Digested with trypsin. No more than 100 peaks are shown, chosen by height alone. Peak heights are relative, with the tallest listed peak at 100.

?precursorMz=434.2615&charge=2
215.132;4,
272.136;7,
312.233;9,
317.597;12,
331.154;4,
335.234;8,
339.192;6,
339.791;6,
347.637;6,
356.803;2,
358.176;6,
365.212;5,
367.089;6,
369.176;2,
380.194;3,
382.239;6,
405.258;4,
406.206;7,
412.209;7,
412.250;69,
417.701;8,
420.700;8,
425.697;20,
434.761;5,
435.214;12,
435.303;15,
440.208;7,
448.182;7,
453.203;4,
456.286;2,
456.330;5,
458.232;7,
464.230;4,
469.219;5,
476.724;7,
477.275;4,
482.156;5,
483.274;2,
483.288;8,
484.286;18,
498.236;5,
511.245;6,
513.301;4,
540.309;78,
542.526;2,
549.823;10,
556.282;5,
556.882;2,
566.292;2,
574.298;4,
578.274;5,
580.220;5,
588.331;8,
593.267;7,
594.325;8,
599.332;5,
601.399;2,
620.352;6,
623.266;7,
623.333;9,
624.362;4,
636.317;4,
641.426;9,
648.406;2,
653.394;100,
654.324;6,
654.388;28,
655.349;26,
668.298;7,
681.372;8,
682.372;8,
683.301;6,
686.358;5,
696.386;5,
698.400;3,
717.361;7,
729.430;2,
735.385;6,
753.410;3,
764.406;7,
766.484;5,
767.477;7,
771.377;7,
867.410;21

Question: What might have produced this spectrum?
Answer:
* TLIGAPAPK, near certain, 99%

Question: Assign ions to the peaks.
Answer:
  412.250 y4+
  483.288 y5+
  540.309 y6+
  653.394 y7+
  766.484 y8+
  456.286 b5+
  624.362 b7+